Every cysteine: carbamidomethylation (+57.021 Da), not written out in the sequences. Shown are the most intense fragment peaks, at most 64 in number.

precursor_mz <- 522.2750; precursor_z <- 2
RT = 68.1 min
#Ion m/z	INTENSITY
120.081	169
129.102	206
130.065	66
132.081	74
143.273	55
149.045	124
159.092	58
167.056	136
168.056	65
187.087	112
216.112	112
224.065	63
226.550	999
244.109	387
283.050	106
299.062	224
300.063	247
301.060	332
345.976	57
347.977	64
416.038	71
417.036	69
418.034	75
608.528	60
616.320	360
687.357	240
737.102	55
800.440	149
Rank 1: GWIAPWTGR
How sure: high, 90%
Other contenders: none close
PTMs: none; Theoretical neutral mass: 1042.5348 Da; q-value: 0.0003
Ions assigned: 159.092 [W immonium] | 216.112 [a2] | 244.109 [b2] | 616.320 [y5] | 687.357 [y6] | 800.440 [y7]

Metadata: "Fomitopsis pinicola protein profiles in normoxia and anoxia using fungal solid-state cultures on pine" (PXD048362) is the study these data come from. Species sampled: Fomitopsis pinicola. The enzyme used for digestion was trypsin. The mass spectrometer was Orbitrap Exploris 480.